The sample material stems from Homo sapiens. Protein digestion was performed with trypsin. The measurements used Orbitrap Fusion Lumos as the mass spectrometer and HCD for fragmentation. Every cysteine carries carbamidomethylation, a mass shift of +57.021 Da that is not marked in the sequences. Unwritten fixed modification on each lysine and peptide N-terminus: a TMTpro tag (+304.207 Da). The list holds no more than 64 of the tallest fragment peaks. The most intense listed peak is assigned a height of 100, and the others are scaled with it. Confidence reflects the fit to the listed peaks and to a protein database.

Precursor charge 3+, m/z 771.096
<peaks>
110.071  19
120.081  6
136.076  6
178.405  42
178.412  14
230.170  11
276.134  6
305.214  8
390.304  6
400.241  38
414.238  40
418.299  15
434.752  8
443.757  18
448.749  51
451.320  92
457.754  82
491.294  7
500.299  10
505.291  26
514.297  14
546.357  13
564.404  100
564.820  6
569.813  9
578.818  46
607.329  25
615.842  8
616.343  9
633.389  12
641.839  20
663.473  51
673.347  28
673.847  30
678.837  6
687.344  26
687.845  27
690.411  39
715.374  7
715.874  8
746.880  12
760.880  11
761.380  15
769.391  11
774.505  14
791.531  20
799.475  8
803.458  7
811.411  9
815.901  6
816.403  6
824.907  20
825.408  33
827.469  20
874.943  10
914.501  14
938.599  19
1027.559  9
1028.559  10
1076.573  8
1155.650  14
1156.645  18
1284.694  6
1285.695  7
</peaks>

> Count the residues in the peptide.
Peptide length = 15 residues.

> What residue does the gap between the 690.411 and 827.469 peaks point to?
Observed 137.058, residue mass 137.059, matched to histidine (H).

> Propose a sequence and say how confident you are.
IQSGHSLEGCFQVIK
How sure: firm, 99%

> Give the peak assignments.
110.071 Imm-H, 120.081 Imm-F, 276.134 int. FQ, 305.214 intact tag, 390.304 a1, 414.238 b5^2, 418.299 b1, 448.749 b6-18^2, 451.320 y1, 457.754 b6^2, 505.291 b7-18^2, 514.297 b7^2, 546.357 b2, 564.404 y2, 569.813 b8-18^2, 578.818 b8^2, 607.329 b9^2, 633.389 b3, 663.473 y3, 678.837 b10-17^2, 687.344 b10^2, 687.845 b10^2 isotope, 690.411 b4, 760.880 b11^2, 761.380 b11^2 isotope, 774.505 y4-17, 791.531 y4, 799.475 a5, 815.901 b12-18^2, 816.403 b12-18^2 isotope, 824.907 b12^2, 825.408 b12^2 isotope, 827.469 b5, 914.501 b6, 938.599 y5, 1155.650 y7, 1156.645 y7 isotope, 1284.694 y8, 1285.695 y8 isotope

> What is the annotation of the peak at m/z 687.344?
Identity of m/z 687.344: b10^2 - the first 10 residues (IQSGHSLEGC), charge 2+.

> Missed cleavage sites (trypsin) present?
None were missed.

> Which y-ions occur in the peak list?
y1, y2, y3, y4, y5, y7 and y8.

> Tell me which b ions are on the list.
b1, b2, b3, b4, b5, b6, b7, b8, b9, b10, b11 and b12.